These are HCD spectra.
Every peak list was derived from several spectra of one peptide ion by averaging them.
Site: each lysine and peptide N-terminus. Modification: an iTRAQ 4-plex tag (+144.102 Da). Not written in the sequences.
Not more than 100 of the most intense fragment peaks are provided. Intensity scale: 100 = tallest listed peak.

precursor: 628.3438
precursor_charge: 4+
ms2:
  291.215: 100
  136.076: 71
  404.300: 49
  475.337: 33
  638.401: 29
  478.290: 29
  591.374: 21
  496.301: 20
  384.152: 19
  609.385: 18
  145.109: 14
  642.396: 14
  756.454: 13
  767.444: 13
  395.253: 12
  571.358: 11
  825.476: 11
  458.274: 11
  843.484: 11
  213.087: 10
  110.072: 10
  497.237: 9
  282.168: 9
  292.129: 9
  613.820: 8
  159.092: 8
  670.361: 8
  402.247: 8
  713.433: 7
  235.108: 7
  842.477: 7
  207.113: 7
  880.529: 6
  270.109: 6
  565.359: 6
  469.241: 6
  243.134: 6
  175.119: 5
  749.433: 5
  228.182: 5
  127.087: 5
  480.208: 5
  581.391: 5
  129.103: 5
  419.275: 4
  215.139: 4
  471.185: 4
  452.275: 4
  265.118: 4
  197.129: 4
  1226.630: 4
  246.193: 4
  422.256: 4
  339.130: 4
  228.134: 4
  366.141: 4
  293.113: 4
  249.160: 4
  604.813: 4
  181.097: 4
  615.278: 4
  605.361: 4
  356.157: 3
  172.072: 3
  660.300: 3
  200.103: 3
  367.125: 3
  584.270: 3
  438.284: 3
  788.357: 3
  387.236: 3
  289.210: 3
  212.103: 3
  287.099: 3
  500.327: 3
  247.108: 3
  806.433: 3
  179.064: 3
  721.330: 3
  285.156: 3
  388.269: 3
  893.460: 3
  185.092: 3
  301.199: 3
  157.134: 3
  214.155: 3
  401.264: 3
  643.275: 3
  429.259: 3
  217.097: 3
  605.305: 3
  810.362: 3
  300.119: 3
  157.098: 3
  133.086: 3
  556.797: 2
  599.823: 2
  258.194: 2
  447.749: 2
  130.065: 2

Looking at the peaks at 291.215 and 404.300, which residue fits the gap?
The gap equals 113.085 and corresponds to leucine or isoleucine (L/I), which has a residue mass of 113.084.

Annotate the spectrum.
- 291.215: y1
- 404.300: y2
- 475.337: y3
- 638.401: y4
- 767.444: y5
- 880.529: y6
- 282.168: b1
- 395.253: b2
- 496.301: b3
- 609.385: b4
- 756.454: b5
- 843.484: b6
- 556.797: b9++
- 1226.630: b10
- 613.820: b10++
- 670.361: b11++
- 749.433: y5-H2O
- 478.290: b3-H2O
- 591.374: b4-H2O
- 825.476: b6-H2O
- 604.813: b10-H2O++
- 605.305: b10-NH3++
- 581.391: a4
- 157.098: internal SP-CO
- 172.072: internal GN
- 185.092: internal SP
- 197.129: internal LT-H2O
- 207.113: internal FS-CO
- 213.087: internal PD
- 215.139: internal LT
- 217.097: internal FS-H2O
- 228.134: internal NL
- 235.108: internal FS
- 243.134: internal IE
- 265.118: internal EY-CO
- 270.109: internal PDG
- 285.156: internal GNL
- 287.099: internal DGN
- 292.129: internal YQ
- 293.113: internal EY
- 300.119: internal SPD
- 384.152: internal PDGN
- 497.237: internal PDGNL
- 660.300: internal PDGNLY
- 110.072: immonium H
- 136.076: immonium Y
- 145.109: intact tag

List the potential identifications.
{"HLTIFSPDGNLYQIEYAIK": "near certain"}

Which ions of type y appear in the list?
y1, y2, y3, y4, y5 and y6.

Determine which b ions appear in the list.
b1, b2, b3, b4, b5, b6, b9, b10 and b11.

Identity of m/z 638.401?
m/z: 638.401 | Ion: y4 | Description: the last 4 residues (YAIK), charge 1+